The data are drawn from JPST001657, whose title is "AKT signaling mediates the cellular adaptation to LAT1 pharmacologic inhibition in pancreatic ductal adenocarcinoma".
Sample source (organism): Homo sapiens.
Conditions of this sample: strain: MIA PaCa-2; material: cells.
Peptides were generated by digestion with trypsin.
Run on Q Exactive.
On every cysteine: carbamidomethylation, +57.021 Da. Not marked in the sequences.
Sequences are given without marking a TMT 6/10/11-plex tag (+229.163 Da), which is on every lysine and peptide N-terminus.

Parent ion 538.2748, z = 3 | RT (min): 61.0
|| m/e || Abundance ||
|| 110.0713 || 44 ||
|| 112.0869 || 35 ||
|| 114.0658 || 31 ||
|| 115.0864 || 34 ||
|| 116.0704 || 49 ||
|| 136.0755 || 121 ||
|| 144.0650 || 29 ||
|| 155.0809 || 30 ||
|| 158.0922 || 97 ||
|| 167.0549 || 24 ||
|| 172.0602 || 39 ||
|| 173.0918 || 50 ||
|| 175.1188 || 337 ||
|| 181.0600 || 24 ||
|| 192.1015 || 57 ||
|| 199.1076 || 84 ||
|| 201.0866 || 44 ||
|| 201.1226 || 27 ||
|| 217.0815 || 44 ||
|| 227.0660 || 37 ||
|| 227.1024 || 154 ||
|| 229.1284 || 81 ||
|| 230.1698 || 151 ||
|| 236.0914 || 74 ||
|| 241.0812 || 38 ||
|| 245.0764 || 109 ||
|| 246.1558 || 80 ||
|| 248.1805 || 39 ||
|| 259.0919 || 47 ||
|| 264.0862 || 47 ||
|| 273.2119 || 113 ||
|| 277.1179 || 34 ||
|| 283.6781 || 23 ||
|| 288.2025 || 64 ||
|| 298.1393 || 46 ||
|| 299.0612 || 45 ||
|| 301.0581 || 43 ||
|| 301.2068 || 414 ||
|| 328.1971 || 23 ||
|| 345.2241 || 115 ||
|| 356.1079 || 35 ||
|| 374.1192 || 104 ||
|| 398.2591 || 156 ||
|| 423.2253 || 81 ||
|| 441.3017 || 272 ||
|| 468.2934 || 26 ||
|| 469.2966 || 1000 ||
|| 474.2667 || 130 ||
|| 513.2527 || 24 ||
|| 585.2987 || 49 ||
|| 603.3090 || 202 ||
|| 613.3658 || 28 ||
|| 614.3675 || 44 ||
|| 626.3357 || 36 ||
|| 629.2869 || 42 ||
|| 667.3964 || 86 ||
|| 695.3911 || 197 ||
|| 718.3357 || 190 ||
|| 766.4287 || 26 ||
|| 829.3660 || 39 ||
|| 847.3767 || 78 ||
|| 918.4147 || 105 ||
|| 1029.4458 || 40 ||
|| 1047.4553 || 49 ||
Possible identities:
1. APAPEAEDEEVAR [0.99]
PTMs: only the fixed ones | Calculated monoisotopic mass: 1611.7943 Da | Precursor error: +5.1 ppm | Protein match: Retinol dehydrogenase 13 (RDH13, Q8NBN7) | Species: Homo sapiens | Precursor neutral mass: 1611.803 Da | Order not fixed by the main ion series: none
Annotated peaks: 112.0869 (Imm-R-NH3); 158.0922 (y1-NH3); 173.0918 (EA-CO internal); 175.1188 (y1); 199.1076 (PE-CO internal); 201.0866 (EA internal); 217.0815 (ED-CO internal); 227.0660 (ED-H2O internal); 227.1024 (PE internal); 229.1284 (y2-NH3); 230.1698 (cleaved tag); 241.0812 (EE-H2O internal); 245.0764 (ED internal); 246.1558 (y2); 259.0919 (EE internal); 273.2119 (a1); 298.1393 (APE internal); 301.2068 (b1); 328.1971 (y3-NH3); 345.2241 (y3); 356.1079 (EDE-H2O internal); 374.1192 (EDE internal); 398.2591 (b2); 441.3017 (a3); 469.2966 (b3); 474.2667 (y4); 585.2987 (y5-H2O); 603.3090 (y5); 667.3964 (a5); 695.3911 (b5); 718.3357 (y6); 766.4287 (b6); 829.3660 (y7-H2O); 847.3767 (y7); 918.4147 (y8); 1029.4458 (y9-H2O); 1047.4553 (y9)